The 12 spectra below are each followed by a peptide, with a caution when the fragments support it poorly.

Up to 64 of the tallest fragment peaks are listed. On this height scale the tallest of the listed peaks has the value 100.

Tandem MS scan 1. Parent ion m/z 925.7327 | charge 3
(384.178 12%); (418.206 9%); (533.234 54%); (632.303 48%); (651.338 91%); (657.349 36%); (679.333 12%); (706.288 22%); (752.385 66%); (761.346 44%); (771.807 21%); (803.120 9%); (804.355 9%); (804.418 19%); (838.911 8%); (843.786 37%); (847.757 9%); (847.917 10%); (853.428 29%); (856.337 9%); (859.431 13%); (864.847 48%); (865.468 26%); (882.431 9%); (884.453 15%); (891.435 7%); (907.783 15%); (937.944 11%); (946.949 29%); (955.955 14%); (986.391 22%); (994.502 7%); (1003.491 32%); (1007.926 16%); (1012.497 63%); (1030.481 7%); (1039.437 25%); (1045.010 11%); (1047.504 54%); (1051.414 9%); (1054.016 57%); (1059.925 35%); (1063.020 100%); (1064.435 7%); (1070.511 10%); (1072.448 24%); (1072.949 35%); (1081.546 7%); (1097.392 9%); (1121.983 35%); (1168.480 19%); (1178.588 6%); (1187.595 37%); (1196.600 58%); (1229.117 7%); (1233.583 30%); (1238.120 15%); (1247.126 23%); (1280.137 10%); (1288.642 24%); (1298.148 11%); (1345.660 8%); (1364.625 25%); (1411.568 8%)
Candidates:
1. ILDTDVFNEWMNEEDYEVDENR, very high
Error: +3.9 ppm; Matched intensity: 34%; Neutral mass: 2774.176 Da; Specificity: one end was not made by the enzyme
Fragment annotation: 418.21 [y3], 533.23 [y4], 632.30 [y5], 657.35 [b6], 706.29 [y11^2+], 761.35 [y6], 771.81 [y12^2+], 804.42 [b7], 856.34 [y13-17^2+], 864.85 [y13^2+], 986.39 [y15^2+], 1030.48 [b9-17], 1039.44 [y8], 1047.50 [b9], 1051.41 [y16-17^2+], 1059.93 [y16^2+], 1168.48 [y9], 1233.58 [b10], 1364.63 [b11], 1411.57 [y11]

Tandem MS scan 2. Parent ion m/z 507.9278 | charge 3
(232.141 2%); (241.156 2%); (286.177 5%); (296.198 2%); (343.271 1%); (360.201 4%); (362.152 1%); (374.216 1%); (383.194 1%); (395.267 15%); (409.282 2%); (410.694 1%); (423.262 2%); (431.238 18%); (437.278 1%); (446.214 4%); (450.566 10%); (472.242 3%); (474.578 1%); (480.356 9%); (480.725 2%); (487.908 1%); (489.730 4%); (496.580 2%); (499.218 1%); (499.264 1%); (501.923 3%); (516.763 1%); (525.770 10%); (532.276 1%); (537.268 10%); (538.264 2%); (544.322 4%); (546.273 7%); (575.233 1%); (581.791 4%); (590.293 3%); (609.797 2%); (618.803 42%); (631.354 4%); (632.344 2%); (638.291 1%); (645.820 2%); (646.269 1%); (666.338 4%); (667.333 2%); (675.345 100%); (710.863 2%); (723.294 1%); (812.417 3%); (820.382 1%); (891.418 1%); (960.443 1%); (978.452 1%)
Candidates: not identified
Neutral mass: 1520.762 Da

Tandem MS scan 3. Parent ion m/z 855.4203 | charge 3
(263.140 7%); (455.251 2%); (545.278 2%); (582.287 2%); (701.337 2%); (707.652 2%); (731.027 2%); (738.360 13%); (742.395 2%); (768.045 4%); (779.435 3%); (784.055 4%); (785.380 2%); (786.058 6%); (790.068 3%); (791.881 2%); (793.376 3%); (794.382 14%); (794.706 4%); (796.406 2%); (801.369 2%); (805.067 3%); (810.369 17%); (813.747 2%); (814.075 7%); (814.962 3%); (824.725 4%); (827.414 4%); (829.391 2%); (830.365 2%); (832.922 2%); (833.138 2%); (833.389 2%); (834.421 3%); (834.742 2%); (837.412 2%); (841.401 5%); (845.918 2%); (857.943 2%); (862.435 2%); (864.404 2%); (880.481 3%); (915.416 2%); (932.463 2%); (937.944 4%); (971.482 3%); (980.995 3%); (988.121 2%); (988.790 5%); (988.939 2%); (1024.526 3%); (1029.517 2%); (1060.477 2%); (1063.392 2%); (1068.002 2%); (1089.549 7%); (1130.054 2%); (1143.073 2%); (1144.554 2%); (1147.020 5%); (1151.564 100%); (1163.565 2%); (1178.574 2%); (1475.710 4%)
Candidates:
1. MEQQPARPPQPSQPPPPPPPM[Oxidation]PF, high
Error: +1.5 ppm; Matched intensity: 48%; Neutral mass: 2563.239 Da; Specificity: one end was not made by the enzyme
Fragment annotation: 263.14 [y2], 582.29 [b10^2+], 701.34 [y6], 738.36 [b13^2+], 841.40 [b7], 932.46 [b17^2+], 981.00 [b18^2+], 1024.53 [y19^2+], 1029.52 [b19^2+], 1089.55 [y10], 1151.56 [b21^2+], 1163.57 [b10], 1475.71 [b13]

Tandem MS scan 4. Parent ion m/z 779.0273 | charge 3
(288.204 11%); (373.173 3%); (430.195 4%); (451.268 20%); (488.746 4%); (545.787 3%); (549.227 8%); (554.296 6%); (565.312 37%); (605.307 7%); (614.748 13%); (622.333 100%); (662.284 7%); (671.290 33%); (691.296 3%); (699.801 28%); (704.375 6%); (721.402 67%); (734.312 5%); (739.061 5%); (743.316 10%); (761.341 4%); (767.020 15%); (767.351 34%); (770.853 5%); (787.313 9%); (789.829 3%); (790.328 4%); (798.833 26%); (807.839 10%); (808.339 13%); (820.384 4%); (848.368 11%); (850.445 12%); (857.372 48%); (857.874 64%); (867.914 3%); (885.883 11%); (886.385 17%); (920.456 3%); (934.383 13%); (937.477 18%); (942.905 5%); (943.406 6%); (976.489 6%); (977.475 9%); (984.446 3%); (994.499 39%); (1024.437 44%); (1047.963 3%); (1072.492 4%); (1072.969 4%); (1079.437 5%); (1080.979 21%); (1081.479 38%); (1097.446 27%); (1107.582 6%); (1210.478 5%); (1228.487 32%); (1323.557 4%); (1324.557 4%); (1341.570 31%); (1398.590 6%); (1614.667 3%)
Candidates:
1. QLEDDGEFYMIGSEVGNYLR, very high
Error: +5.4 ppm; Matched intensity: 49%; Neutral mass: 2334.060 Da; Specificity: one end was not made by the enzyme
Fragment annotation: 288.20 [y2], 373.17 [internal GSEV], 451.27 [y3], 488.75 [y9-18^2+], 545.79 [y10-17^2+], 554.30 [y10^2+], 565.31 [y4], 605.31 [y5-17], 622.33 [y5], 704.38 [y6-17], 721.40 [y6], 787.31 [b7], 850.45 [y7], 867.91 [y15^2+], 920.46 [y8-17], 934.38 [b8], 937.48 [y8], 976.49 [y9-18], 977.48 [y9-17], 994.50 [y9], 1079.44 [b9-18], 1097.45 [b9], 1107.58 [y10], 1210.48 [b10-18], 1228.49 [b10], 1323.56 [b11-18], 1324.56 [b11-18 isotope], 1341.57 [b11], 1398.59 [b12], 1614.67 [b14]

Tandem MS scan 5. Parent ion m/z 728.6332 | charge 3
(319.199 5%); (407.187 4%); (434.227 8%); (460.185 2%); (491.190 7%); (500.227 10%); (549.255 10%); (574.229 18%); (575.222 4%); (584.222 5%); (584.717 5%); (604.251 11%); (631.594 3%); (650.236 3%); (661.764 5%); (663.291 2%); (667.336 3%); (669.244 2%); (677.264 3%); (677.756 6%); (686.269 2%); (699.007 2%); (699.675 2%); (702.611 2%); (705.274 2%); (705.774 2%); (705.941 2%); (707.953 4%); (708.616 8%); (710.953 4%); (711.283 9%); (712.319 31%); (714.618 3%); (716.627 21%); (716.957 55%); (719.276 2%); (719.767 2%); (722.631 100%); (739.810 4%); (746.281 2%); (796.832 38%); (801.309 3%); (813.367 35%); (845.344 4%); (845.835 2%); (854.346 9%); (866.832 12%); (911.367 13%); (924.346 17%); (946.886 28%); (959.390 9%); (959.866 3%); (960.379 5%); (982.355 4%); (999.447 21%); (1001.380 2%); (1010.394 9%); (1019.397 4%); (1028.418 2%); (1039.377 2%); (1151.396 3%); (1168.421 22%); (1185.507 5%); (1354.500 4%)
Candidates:
1. QYANDNGVDGEWTYDDATK with a sodium ion in place of a proton (+21.982 Da) (unlocalised), high
Neutral mass: 2182.878 Da
Fragment annotation: 319.20 [y3], 407.19 [y7^2+], 434.23 [y4], 460.19 [b4-17], 500.23 [y8^2+], 549.26 [y5], 574.23 [b5-18], 631.59 [y17^3+], 661.76 [y11^2+], 712.32 [y6], 722.63 [prec-18^3+], 739.81 [y13^2+], 746.28 [b7-17], 796.83 [y14^2+], 813.37 [y7], 845.34 [b8-17], 845.84 [y15-17^2+], 854.35 [y15^2+], 911.37 [y16^2+], 946.89 [y17^2+], 982.36 [b9-17], 999.45 [y8], 1028.42 [y18^2+], 1039.38 [b10-17], 1168.42 [b11-17], 1185.51 [y10], 1354.50 [b12-17]

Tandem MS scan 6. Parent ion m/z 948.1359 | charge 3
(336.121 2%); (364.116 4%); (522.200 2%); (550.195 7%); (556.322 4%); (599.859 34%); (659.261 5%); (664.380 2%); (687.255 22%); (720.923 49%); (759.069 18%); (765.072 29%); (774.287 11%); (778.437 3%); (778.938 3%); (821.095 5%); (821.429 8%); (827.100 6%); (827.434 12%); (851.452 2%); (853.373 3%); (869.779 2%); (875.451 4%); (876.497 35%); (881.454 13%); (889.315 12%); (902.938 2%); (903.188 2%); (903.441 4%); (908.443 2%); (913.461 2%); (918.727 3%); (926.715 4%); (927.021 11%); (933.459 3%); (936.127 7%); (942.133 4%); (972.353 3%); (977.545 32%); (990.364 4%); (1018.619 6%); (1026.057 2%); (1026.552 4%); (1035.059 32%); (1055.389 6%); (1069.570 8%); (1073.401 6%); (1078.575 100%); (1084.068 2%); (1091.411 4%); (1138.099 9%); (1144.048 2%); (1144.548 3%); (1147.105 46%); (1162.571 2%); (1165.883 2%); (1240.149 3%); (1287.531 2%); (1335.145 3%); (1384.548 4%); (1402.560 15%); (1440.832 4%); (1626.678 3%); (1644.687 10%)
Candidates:
1. [Formyl]-GDYWHSDTTPVDLEYPLLRPVGQR, high
Error: +4.8 ppm; Matched intensity: 82%; Neutral mass: 2841.386 Da
Fragment annotation: 336.12 [a3], 364.12 [b3], 522.20 [a4], 550.20 [b4], 556.32 [y5], 599.86 [y10^2+], 659.26 [a5], 664.38 [y11^2+], 687.26 [b5], 720.92 [y12^2+], 774.29 [b6], 778.44 [y13^2+], 778.94 [y13^2+ isotope], 827.10 [y21^3+], 827.43 [y21^3+ isotope], 876.50 [y15^2+], 881.45 [y22^3+], 889.32 [b7], 927.02 [y16^2+], 942.13 [prec-18^3+], 972.35 [b8-18], 977.55 [y17^2+], 990.36 [b8], 1018.62 [y9-17], 1026.06 [y18-18^2+], 1026.55 [y18-17^2+], 1035.06 [y18^2+], 1069.57 [y19-18^2+], 1073.40 [b9-18], 1078.58 [y19^2+], 1091.41 [b9], 1138.10 [y20-18^2+], 1144.05 [b19^2+], 1144.55 [b19^2+ isotope], 1147.11 [y20^2+], 1240.15 [y21^2+], 1287.53 [b11], 1384.55 [b12-18], 1402.56 [b12], 1440.83 [y12], 1626.68 [b14-18], 1644.69 [b14]

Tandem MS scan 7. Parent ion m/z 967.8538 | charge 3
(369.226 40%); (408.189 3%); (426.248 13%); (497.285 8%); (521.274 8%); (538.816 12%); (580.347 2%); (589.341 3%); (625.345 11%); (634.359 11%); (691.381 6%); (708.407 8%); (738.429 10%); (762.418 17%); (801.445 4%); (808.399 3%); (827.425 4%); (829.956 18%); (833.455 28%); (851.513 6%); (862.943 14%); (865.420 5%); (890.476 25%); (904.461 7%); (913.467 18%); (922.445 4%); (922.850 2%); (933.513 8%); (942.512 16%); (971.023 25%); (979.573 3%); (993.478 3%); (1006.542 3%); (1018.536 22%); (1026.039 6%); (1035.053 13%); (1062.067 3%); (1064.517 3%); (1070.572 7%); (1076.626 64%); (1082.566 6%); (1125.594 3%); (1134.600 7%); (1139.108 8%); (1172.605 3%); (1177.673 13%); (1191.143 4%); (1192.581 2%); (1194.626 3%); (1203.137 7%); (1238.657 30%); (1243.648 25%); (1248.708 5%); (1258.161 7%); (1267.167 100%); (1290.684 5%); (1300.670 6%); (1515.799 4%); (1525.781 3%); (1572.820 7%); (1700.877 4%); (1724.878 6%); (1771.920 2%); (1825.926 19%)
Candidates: not identified
Neutral mass: 2900.540 Da

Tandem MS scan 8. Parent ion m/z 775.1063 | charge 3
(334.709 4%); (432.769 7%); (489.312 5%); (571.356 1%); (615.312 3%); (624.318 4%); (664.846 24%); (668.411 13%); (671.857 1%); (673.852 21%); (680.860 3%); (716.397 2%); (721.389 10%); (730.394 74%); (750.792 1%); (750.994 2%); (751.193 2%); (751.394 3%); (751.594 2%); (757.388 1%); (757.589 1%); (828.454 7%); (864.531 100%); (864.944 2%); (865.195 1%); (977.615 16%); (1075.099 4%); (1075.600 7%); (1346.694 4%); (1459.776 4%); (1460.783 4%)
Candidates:
1. YARPEWMIVTVLPVPPLSVR, high
Error: +2.1 ppm; Matched intensity: 93%; Neutral mass: 2322.297 Da
Fragment annotation: 334.71 [y6^2+], 432.77 [y8^2+], 489.31 [y9^2+], 571.36 [y5], 615.31 [b10-18^2+], 624.32 [b10^2+], 664.85 [b11-18^2+], 668.41 [y6], 673.85 [b11^2+], 721.39 [b12-18^2+], 730.39 [b12^2+], 828.45 [b14^2+], 864.53 [y8], 977.62 [y9], 1075.10 [b19^2+], 1075.60 [b19^2+ isotope], 1346.69 [b11], 1459.78 [b12], 1460.78 [b12 isotope]

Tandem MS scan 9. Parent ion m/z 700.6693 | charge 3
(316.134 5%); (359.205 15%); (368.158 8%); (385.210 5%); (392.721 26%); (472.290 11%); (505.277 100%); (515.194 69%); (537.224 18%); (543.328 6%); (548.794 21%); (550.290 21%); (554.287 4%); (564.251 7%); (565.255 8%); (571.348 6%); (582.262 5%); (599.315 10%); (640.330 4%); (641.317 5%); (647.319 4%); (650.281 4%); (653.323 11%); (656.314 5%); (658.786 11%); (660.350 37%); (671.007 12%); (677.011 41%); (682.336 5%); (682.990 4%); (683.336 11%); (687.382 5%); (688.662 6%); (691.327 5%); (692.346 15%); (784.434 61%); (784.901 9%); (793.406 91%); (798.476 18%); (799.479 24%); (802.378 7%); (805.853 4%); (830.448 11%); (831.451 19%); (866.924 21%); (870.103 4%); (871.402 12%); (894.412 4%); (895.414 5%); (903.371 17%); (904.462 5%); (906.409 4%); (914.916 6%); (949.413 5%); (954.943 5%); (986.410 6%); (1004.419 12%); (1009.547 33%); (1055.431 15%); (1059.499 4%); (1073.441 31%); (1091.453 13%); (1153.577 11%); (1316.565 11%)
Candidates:
1. [Formyl]-NPQM[Oxidation]PQYTSPQPGSALSPR, low
Neutral mass: 2098.986 Da
Fragment annotation: 359.21 [y3], 368.16 [b3], 392.72 [y8^2+], 472.29 [y4], 505.28 [y10^2+], 515.19 [b4], 543.33 [y5], 548.79 [y11^2+], 599.32 [y12^2+], 653.32 [y18^3+], 687.38 [y7], 784.43 [y8], 793.41 [y15^2+], 866.92 [y16^2+], 903.37 [b7], 986.41 [b8-18], 1004.42 [b8], 1009.55 [y10], 1073.44 [b9-18], 1091.45 [b9], 1316.57 [b11]

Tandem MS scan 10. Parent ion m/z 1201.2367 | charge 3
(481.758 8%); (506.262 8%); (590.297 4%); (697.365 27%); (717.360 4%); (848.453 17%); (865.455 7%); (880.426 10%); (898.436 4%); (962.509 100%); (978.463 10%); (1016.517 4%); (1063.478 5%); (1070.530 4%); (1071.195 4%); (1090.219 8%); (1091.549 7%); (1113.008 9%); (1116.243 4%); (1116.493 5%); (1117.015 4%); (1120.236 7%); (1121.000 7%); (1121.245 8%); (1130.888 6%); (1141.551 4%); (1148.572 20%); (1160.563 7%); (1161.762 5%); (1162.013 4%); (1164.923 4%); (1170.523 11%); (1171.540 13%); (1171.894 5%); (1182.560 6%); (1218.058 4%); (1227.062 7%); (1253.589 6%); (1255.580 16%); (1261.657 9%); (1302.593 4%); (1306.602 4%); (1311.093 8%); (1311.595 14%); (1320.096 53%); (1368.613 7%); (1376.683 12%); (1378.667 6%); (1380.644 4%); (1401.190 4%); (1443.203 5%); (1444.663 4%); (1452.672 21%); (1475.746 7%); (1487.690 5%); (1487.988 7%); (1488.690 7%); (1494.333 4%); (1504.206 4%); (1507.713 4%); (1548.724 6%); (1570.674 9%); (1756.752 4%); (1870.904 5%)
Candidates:
1. APEGDDFLSLHADSDGEGALQVDLGEPPAPPAADAR selected as M+1, high
Matched intensity: 63%; Neutral mass: 3600.688 Da (M+1 peak)
Fragment annotation: 481.76 [y10^2+], 697.37 [y7], 865.46 [y9], 962.51 [y10], 1063.48 [b21^2+], 1091.55 [y11], 1113.01 [b22^2+], 1148.57 [y12], 1162.01 [b23-17^2+], 1170.52 [b23^2+], 1182.56 [b11], 1218.06 [b24-18^2+], 1227.06 [b24^2+], 1253.59 [b12], 1255.58 [b25^2+], 1261.66 [y13], 1311.09 [b26-18^2+], 1311.60 [b26-17^2+], 1320.10 [b26^2+], 1368.61 [b13], 1376.68 [y14], 1378.67 [y28^2+], 1452.67 [b29^2+], 1475.75 [y15], 1570.67 [b15], 1756.75 [b17]

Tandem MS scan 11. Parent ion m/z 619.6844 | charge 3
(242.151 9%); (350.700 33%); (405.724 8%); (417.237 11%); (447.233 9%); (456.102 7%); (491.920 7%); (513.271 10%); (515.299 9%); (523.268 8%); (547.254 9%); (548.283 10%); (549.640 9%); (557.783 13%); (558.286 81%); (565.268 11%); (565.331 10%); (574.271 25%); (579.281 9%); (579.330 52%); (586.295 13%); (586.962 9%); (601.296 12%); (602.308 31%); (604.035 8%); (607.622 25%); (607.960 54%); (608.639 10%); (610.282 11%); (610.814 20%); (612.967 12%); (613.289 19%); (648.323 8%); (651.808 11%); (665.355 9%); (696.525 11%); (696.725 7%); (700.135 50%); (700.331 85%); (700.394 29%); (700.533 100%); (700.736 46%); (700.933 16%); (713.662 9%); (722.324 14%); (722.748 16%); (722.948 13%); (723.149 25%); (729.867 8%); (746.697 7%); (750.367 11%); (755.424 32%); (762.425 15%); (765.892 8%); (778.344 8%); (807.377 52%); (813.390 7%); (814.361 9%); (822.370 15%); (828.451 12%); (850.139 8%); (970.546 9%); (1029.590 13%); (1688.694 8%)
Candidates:
1. PLHPPPPPPVQPPPHPR, low
Neutral mass: 1856.031 Da
Fragment annotation: 350.70 [y6^2+], 417.24 [b8^2+], 515.30 [b10^2+], 549.64 [y15^3+], 579.33 [b11^2+], 700.39 [y6], 755.42 [y14^2+], 828.45 [y7], 1029.59 [b10]

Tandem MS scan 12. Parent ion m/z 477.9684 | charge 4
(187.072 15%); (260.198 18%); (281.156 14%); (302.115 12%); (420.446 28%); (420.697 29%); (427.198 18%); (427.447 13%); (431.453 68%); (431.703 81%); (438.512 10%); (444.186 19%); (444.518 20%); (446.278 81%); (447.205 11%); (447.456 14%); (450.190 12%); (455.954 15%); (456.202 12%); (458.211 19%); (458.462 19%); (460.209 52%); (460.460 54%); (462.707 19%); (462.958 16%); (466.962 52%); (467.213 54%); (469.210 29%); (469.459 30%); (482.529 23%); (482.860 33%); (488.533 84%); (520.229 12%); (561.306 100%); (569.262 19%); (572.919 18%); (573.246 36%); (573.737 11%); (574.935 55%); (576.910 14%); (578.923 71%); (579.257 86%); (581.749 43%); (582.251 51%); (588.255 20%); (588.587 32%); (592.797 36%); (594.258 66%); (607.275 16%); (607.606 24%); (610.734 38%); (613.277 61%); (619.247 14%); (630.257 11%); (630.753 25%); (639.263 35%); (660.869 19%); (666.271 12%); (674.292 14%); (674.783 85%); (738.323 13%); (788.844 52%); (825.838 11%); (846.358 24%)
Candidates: unknown
Neutral mass: 1907.844 Da

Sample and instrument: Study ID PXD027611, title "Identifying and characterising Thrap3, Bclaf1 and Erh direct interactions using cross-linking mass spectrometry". The sample analysed here came from Mus musculus. Sample conditions: strain: mouse embryonic stem cells; material: nuclear extract; treatment: DSSO cross-linking; extract: anti-ARID1A immunoprecipitation, high-pH reversed-phase fractionated. The peptides result from digestion with trypsin. How were the spectra acquired? On Orbitrap Fusion Lumos, using CID.